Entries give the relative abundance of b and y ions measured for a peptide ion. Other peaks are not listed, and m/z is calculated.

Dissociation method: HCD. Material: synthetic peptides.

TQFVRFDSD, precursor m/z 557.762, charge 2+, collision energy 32
Mz:134.04, ab:5, ann:y1;
Mz:221.08, ab:7, ann:y2;
Mz:230.11, ab:34, ann:b2;
Mz:377.18, ab:4, ann:b3;
Mz:632.35, ab:3, ann:b5;
Mz:639.27, ab:12, ann:y5;
Mz:738.34, ab:25, ann:y6;
Mz:885.41, ab:100, ann:y7;
Mz:894.45, ab:6, ann:b7;
Mz:1013.47, ab:3, ann:y8

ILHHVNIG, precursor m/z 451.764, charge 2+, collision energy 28
Mz:189.12, ab:18, ann:y2;
Mz:227.18, ab:11, ann:b2;
Mz:251.15, ab:1, ann:b4(2+);
Mz:300.68, ab:5, ann:b5(2+);
Mz:303.17, ab:3, ann:y3;
Mz:338.68, ab:2, ann:y6(2+);
Mz:357.71, ab:100, ann:b6(2+);
Mz:364.23, ab:10, ann:b3;
Mz:395.22, ab:49, ann:y7(2+);
Mz:414.25, ab:16, ann:b7(2+);
Mz:501.29, ab:16, ann:b4;
Mz:539.29, ab:8, ann:y5;
Mz:600.36, ab:20, ann:b5;
Mz:676.35, ab:29, ann:y6;
Mz:714.40, ab:71, ann:b6;
Mz:789.44, ab:10, ann:y7

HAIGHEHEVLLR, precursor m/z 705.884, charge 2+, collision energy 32
Mz:175.12, ab:29, ann:y1;
Mz:209.10, ab:100, ann:b2;
Mz:322.19, ab:27, ann:b3;
Mz:379.21, ab:10, ann:b4;
Mz:500.36, ab:10, ann:y4;
Mz:516.78, ab:13, ann:y8(2+);
Mz:545.29, ab:15, ann:y9(2+);
Mz:601.84, ab:42, ann:y10(2+);
Mz:637.35, ab:38, ann:y11(2+);
Mz:766.46, ab:33, ann:y6;
Mz:895.50, ab:31, ann:y7;
Mz:1032.56, ab:35, ann:y8;
Mz:1089.58, ab:75, ann:y9;
Mz:1202.66, ab:71, ann:y10;
Mz:1236.65, ab:8, ann:b11;
Mz:1273.70, ab:13, ann:y11

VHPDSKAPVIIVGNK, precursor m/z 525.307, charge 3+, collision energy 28
Mz:147.11, ab:6, ann:y1;
Mz:237.13, ab:59, ann:b2;
Mz:261.16, ab:1, ann:y2;
Mz:318.18, ab:5, ann:y3;
Mz:368.19, ab:1, ann:b7(2+);
Mz:416.72, ab:1, ann:b8(2+);
Mz:417.25, ab:6, ann:y4;
Mz:420.27, ab:14, ann:y8(2+);
Mz:449.21, ab:2, ann:b4;
Mz:455.79, ab:2, ann:y9(2+);
Mz:466.25, ab:4, ann:b9(2+);
Mz:522.80, ab:4, ann:b10(2+);
Mz:530.33, ab:8, ann:y5;
Mz:563.35, ab:11, ann:y11(2+);
Mz:579.34, ab:2, ann:b11(2+);
Mz:620.87, ab:2, ann:y12(2+);
Mz:643.41, ab:11, ann:y6;
Mz:664.34, ab:3, ann:b6;
Mz:669.39, ab:100, ann:y13(2+);
Mz:735.38, ab:4, ann:b7;
Mz:742.48, ab:3, ann:y7;
Mz:839.53, ab:16, ann:y8;
Mz:910.57, ab:7, ann:y9;
Mz:1125.70, ab:1, ann:y11

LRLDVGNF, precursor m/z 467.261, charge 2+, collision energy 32
Mz:166.09, ab:45, ann:y1;
Mz:249.66, ab:5, ann:b4(2+);
Mz:270.19, ab:9, ann:b2;
Mz:280.13, ab:3, ann:y2;
Mz:327.70, ab:1, ann:b6(2+);
Mz:383.28, ab:2, ann:b3;
Mz:498.30, ab:100, ann:b4;
Mz:597.37, ab:40, ann:b5;
Mz:654.39, ab:55, ann:b6;
Mz:768.44, ab:68, ann:b7

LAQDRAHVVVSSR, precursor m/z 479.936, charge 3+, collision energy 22
Mz:175.12, ab:3, ann:y1;
Mz:185.13, ab:15, ann:b2;
Mz:323.70, ab:6, ann:y6(2+);
Mz:349.18, ab:12, ann:y3;
Mz:392.23, ab:3, ann:y7(2+);
Mz:396.71, ab:91, ann:b7(2+);
Mz:428.21, ab:6, ann:b4;
Mz:446.24, ab:100, ann:b8(2+);
Mz:448.25, ab:56, ann:y4;
Mz:495.78, ab:45, ann:b9(2+);
Mz:505.80, ab:23, ann:y9(2+);
Mz:545.31, ab:12, ann:b10(2+);
Mz:547.32, ab:97, ann:y5;
Mz:563.31, ab:17, ann:y10(2+);
Mz:584.32, ab:2, ann:b5;
Mz:627.34, ab:94, ann:y11(2+);
Mz:646.39, ab:32, ann:y6;
Mz:662.86, ab:49, ann:y12(2+);
Mz:783.45, ab:2, ann:y7;
Mz:792.41, ab:25, ann:b7;
Mz:891.48, ab:2, ann:b8

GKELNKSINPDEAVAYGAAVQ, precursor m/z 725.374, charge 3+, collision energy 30
Mz:147.08, ab:100, ann:y1;
Mz:186.12, ab:3, ann:b2;
Mz:246.14, ab:34, ann:y2;
Mz:315.17, ab:3, ann:b3;
Mz:317.18, ab:3, ann:y3;
Mz:428.25, ab:2, ann:b4;
Mz:542.29, ab:1, ann:b5;
Mz:598.82, ab:1, ann:b11(2+);
Mz:608.30, ab:1, ann:y6;
Mz:663.34, ab:3, ann:b12(2+);
Mz:670.39, ab:2, ann:b6;
Mz:698.86, ab:17, ann:b13(2+);
Mz:748.39, ab:19, ann:b14(2+);
Mz:783.91, ab:34, ann:b15(2+);
Mz:865.44, ab:6, ann:b16(2+);
Mz:870.50, ab:2, ann:b8;
Mz:893.95, ab:16, ann:b17(2+);
Mz:929.47, ab:12, ann:b18(2+);
Mz:930.48, ab:6, ann:y18(2+);
Mz:964.99, ab:20, ann:b19(2+);
Mz:984.55, ab:4, ann:b9;
Mz:1014.52, ab:7, ann:b20(2+);
Mz:1196.63, ab:1, ann:b11;
Mz:1396.71, ab:2, ann:b13;
Mz:1495.78, ab:1, ann:b14;
Mz:1566.81, ab:1, ann:b15

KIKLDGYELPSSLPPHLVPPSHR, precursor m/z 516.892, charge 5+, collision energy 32
Mz:175.12, ab:27, ann:y1;
Mz:200.14, ab:1, ann:b5(3+);
Mz:242.19, ab:5, ann:b2;
Mz:248.63, ab:3, ann:y4(2+);
Mz:297.16, ab:38, ann:y5(2+);
Mz:312.18, ab:4, ann:y2;
Mz:370.28, ab:2, ann:b3;
Mz:379.55, ab:2, ann:y10(3+);
Mz:399.21, ab:9, ann:y3;
Mz:403.24, ab:3, ann:y7(2+);
Mz:409.74, ab:4, ann:b7(2+);
Mz:446.25, ab:3, ann:y12(3+);
Mz:471.77, ab:19, ann:y8(2+);
Mz:474.26, ab:22, ann:b8(2+);
Mz:475.27, ab:4, ann:y13(3+);
Mz:482.27, ab:5, ann:b13(3+);
Mz:483.37, ab:3, ann:b4;
Mz:496.26, ab:28, ann:y4;
Mz:507.62, ab:12, ann:y14(3+);
Mz:520.29, ab:14, ann:y9(2+);
Mz:530.81, ab:21, ann:b9(2+);
Mz:568.82, ab:100, ann:y10(2+);
Mz:579.33, ab:5, ann:b10(2+);
Mz:593.32, ab:86, ann:y5;
Mz:598.39, ab:3, ann:b5;
Mz:622.85, ab:2, ann:b11(2+);
Mz:625.36, ab:6, ann:y11(2+);
Mz:666.36, ab:5, ann:b12(2+);
Mz:668.88, ab:5, ann:y12(2+);
Mz:692.38, ab:21, ann:y6;
Mz:712.39, ab:12, ann:y13(2+);
Mz:760.92, ab:3, ann:y14(2+);
Mz:805.47, ab:10, ann:y7;
Mz:818.48, ab:4, ann:b7;
Mz:942.53, ab:3, ann:y8;
Mz:947.52, ab:16, ann:b8;
Mz:1039.58, ab:6, ann:y9;
Mz:1060.60, ab:8, ann:b9;
Mz:1136.63, ab:2, ann:y10

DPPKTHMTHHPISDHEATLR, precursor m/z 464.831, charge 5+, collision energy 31
Mz:104.05, ab:2, ann:imm. M;
Mz:175.12, ab:35, ann:y1;
Mz:195.13, ab:4, ann:y3(2+);
Mz:213.09, ab:18, ann:b2;
Mz:288.20, ab:14, ann:y2;
Mz:347.85, ab:2, ann:y9(3+);
Mz:363.70, ab:54, ann:y6(2+);
Mz:380.20, ab:82, ann:y10(3+);
Mz:389.25, ab:40, ann:y3;
Mz:421.21, ab:11, ann:y7(2+);
Mz:425.89, ab:26, ann:y11(3+);
Mz:460.29, ab:96, ann:y4;
Mz:464.73, ab:100, ann:y8(2+);
Mz:471.57, ab:9, ann:y12(3+);
Mz:493.91, ab:12, ann:b13(3+);
Mz:505.26, ab:7, ann:y13(3+);
Mz:521.27, ab:35, ann:y9(2+);
Mz:532.25, ab:4, ann:b14(3+);
Mz:548.94, ab:11, ann:y14(3+);
Mz:569.80, ab:93, ann:y10(2+);
Mz:589.33, ab:49, ann:y5;
Mz:594.62, ab:11, ann:y15(3+);
Mz:628.30, ab:21, ann:y16(3+);
Mz:638.33, ab:9, ann:y11(2+);
Mz:671.00, ab:5, ann:y17(3+);
Mz:703.35, ab:4, ann:y18(3+);
Mz:706.86, ab:2, ann:y12(2+);
Mz:726.39, ab:11, ann:y6;
Mz:740.36, ab:9, ann:b13(2+);
Mz:757.38, ab:4, ann:y13(2+);
Mz:822.90, ab:4, ann:y14(2+);
Mz:841.42, ab:5, ann:y7;
Mz:928.45, ab:16, ann:y8;
Mz:1041.53, ab:4, ann:y9;
Mz:1138.59, ab:5, ann:y10

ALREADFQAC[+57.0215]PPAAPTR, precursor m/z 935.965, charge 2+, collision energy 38
Mz:175.12, ab:37, ann:y1;
Mz:185.13, ab:7, ann:b2;
Mz:341.23, ab:23, ann:b3;
Mz:373.22, ab:21, ann:y3;
Mz:444.26, ab:10, ann:y4;
Mz:656.34, ab:100, ann:b6;
Mz:709.40, ab:72, ann:y7;
Mz:843.90, ab:8, ann:y15(2+);
Mz:869.43, ab:24, ann:y8;
Mz:940.47, ab:27, ann:y9;
Mz:1002.50, ab:12, ann:b9;
Mz:1068.53, ab:12, ann:y10;
Mz:1162.53, ab:33, ann:b10;
Mz:1215.59, ab:91, ann:y11;
Mz:1330.62, ab:8, ann:y12;
Mz:1401.66, ab:23, ann:y13

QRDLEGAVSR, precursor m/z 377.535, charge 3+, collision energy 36
Mz:175.12, ab:51, ann:y1;
Mz:181.11, ab:2, ann:y3(2+);
Mz:200.60, ab:5, ann:b3(2+);
Mz:262.15, ab:83, ann:y2;
Mz:285.17, ab:11, ann:b2;
Mz:361.22, ab:80, ann:y3;
Mz:400.19, ab:100, ann:b3;
Mz:432.26, ab:23, ann:y4;
Mz:489.28, ab:96, ann:y5;
Mz:513.28, ab:32, ann:b4;
Mz:618.32, ab:9, ann:y6;
Mz:642.32, ab:10, ann:b5;
Mz:699.34, ab:14, ann:b6;
Mz:770.38, ab:2, ann:b7

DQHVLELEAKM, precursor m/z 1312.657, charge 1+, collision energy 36
Mz:244.09, ab:1, ann:b2;
Mz:278.15, ab:5, ann:y2;
Mz:349.19, ab:5, ann:y3;
Mz:381.15, ab:100, ann:b3;
Mz:478.23, ab:1, ann:y4;
Mz:480.22, ab:81, ann:b4;
Mz:591.32, ab:3, ann:y5;
Mz:593.30, ab:38, ann:b5;
Mz:720.36, ab:5, ann:y6;
Mz:722.35, ab:56, ann:b6;
Mz:833.44, ab:10, ann:y7;
Mz:835.43, ab:21, ann:b7;
Mz:932.51, ab:3, ann:y8;
Mz:964.47, ab:19, ann:b8;
Mz:1035.51, ab:8, ann:b9;
Mz:1069.57, ab:3, ann:y9;
Mz:1163.61, ab:3, ann:b10;
Mz:1197.63, ab:1, ann:y10

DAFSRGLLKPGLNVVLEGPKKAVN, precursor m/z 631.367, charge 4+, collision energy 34
Mz:133.06, ab:100, ann:y1;
Mz:187.07, ab:18, ann:b2;
Mz:232.13, ab:13, ann:y2;
Mz:328.71, ab:12, ann:y6(2+);
Mz:334.14, ab:3, ann:b3;
Mz:357.22, ab:62, ann:y7(2+);
Mz:374.19, ab:3, ann:b7(2+);
Mz:421.74, ab:6, ann:y8(2+);
Mz:431.26, ab:10, ann:y4;
Mz:457.26, ab:4, ann:b13(3+);
Mz:478.28, ab:10, ann:y9(2+);
Mz:490.28, ab:1, ann:b14(3+);
Mz:512.30, ab:90, ann:y15(3+);
Mz:527.82, ab:7, ann:y10(2+);
Mz:543.31, ab:12, ann:b10(2+);
Mz:555.00, ab:7, ann:y16(3+);
Mz:559.36, ab:3, ann:y5;
Mz:571.82, ab:1, ann:b11(2+);
Mz:577.27, ab:6, ann:b5;
Mz:628.36, ab:7, ann:b12(2+);
Mz:656.41, ab:13, ann:y6;
Mz:685.38, ab:29, ann:b13(2+);
Mz:690.91, ab:6, ann:y13(2+);
Mz:713.43, ab:25, ann:y7;
Mz:719.42, ab:22, ann:y14(2+);
Mz:734.92, ab:40, ann:b14(2+);
Mz:740.77, ab:7, ann:b21(3+);
Mz:747.38, ab:32, ann:b7;
Mz:764.45, ab:10, ann:b22(3+);
Mz:767.95, ab:72, ann:y15(2+);
Mz:779.47, ab:7, ann:y22(3+);
Mz:784.45, ab:16, ann:b15(2+);
Mz:797.47, ab:16, ann:b23(3+);
Mz:832.00, ab:3, ann:y16(2+);
Mz:840.99, ab:6, ann:b16(2+);
Mz:842.47, ab:15, ann:y8;
Mz:860.46, ab:72, ann:b8;
Mz:905.51, ab:4, ann:b17(2+);
Mz:934.03, ab:1, ann:b18(2+);
Mz:955.56, ab:13, ann:y9;
Mz:988.56, ab:47, ann:b9;
Mz:1054.63, ab:6, ann:y10